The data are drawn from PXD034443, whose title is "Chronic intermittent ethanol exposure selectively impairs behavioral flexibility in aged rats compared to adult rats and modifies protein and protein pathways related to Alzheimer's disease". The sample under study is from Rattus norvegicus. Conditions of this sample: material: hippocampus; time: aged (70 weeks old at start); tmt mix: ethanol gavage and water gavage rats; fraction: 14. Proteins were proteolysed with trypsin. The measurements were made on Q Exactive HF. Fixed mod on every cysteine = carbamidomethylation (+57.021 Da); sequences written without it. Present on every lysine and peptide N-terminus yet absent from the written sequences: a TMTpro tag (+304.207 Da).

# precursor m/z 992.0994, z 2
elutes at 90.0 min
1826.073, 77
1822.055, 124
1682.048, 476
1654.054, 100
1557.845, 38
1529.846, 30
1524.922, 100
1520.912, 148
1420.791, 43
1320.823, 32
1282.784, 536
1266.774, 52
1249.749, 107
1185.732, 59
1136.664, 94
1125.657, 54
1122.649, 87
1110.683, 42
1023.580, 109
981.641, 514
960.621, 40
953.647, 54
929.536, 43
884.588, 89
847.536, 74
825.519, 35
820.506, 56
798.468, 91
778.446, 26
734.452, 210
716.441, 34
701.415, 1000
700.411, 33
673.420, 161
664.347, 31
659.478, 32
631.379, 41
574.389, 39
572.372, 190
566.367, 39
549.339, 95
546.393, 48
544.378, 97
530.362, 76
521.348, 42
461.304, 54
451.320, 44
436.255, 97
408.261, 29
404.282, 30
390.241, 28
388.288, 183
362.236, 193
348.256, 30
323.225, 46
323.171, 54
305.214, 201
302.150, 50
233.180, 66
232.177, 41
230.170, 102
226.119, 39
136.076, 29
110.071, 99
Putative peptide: GPLEPPQIIKPW
Certainty: near certain, 99%
Error: -0.4 ppm; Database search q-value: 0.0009; Precursor neutral mass: 1982.184 Da; Termini: one end was not made by the enzyme
Ions assigned:
1826.073, 77 unassigned
1822.055, 124 unassigned
1682.048, 476 b10
1654.054, 100 a10
1557.845, 38 unassigned
1529.846, 30 unassigned
1524.922, 100 y10
1520.912, 148 unassigned
1420.791, 43 unassigned
1320.823, 32 unassigned
1282.784, 536 y8
1266.774, 52 unassigned
1249.749, 107 b9
1185.732, 59 y7
1136.664, 94 b8
1125.657, 54 unassigned
1122.649, 87 unassigned
1110.683, 42 unassigned
1023.580, 109 b7
981.641, 514 int(PPQIIK)
960.621, 40 y5
953.647, 54 unassigned
929.536, 43 unassigned
884.588, 89 int(PQIIK)
847.536, 74 y4
825.519, 35 unassigned
820.506, 56 unassigned
798.468, 91 b5
778.446, 26 unassigned
734.452, 210 y3
716.441, 34 y3-H2O
701.415, 1000 b4
700.411, 33 unassigned
673.420, 161 a4
664.347, 31 unassigned
659.478, 32 int(IIK)
631.379, 41 unassigned
574.389, 39 unassigned
572.372, 190 b3
566.367, 39 unassigned
549.339, 95 int(PPQII)
546.393, 48 int(IK)
544.378, 97 a3
530.362, 76 int(KP)
521.348, 42 unassigned
461.304, 54 unassigned
451.320, 44 unassigned
436.255, 97 int(PPQI)
408.261, 29 unassigned
404.282, 30 unassigned
390.241, 28 unassigned
388.288, 183 unassigned
362.236, 193 b1
348.256, 30 unassigned
323.225, 46 unassigned
323.171, 54 int(PPQ)
305.214, 201 tag ion
302.150, 50 y2
233.180, 66 unassigned
232.177, 41 unassigned
230.170, 102 unassigned
226.119, 39 int(PQ)
136.076, 29 unassigned
110.071, 99 unassigned